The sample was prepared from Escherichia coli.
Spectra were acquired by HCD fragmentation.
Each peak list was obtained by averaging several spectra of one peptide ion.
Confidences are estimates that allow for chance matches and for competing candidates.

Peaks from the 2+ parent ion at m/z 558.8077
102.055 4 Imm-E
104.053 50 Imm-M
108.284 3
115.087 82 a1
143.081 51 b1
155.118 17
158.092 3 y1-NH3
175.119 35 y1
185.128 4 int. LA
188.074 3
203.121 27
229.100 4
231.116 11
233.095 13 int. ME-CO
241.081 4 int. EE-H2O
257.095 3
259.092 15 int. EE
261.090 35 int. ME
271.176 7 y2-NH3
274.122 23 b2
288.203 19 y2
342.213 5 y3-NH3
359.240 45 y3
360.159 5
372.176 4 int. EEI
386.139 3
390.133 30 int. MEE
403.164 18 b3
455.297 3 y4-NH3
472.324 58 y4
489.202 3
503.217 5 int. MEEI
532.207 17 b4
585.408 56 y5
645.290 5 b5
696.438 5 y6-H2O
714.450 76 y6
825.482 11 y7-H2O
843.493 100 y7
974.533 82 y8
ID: [+43.0058]-VMEEILALR
Posterior probability: 0.99
PTMs: carbamylation on the N-terminus
Formula: C48H85N13O15S
Theoretical neutral mass: 1115.6009 Da
Backbone bonds with an ion: 8 of 8
Protein: Oligopeptidase A (prlC, P27298)
Protein positions: 258-266
Order not shown by the fragments: none